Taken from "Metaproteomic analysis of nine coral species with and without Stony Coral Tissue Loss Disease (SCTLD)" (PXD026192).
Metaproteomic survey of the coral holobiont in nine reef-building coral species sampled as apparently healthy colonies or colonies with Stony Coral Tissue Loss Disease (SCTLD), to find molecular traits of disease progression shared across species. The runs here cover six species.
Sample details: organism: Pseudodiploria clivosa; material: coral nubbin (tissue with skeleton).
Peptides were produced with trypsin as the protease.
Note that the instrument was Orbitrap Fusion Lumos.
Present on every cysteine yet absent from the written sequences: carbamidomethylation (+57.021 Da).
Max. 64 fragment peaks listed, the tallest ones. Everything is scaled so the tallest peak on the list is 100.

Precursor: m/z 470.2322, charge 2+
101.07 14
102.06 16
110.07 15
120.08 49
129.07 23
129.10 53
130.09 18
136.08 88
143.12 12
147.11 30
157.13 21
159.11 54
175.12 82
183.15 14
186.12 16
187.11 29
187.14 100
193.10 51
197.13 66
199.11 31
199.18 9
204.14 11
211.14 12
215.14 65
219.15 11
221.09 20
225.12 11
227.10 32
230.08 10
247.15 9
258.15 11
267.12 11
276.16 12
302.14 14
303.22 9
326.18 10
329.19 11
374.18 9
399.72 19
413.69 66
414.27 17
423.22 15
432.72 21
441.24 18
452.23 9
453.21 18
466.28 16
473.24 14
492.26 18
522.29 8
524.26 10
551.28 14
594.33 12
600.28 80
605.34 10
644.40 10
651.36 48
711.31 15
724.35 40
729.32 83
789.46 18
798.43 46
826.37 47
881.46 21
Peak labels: 175.12 = y1 +R, 453.21 = y3 +YN[Deamidated], 600.28 = y4 +F, 729.32 = y5 +E, 826.37 = y6 +P, 413.69 = y6++, 211.14 = b2 +LP, 711.31 = y5-H2O, 183.15 = a2, 102.06 = Imm-E, 120.08 = Imm-F, 136.08 = Imm-Y
Potential peptides:
* LPEFYN[Deamidated]R	98%
Elemental formula: C44H62N10O13 | Precursor error: +0.1 ppm | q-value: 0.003 | Residues the ladder does not order: Y5-N6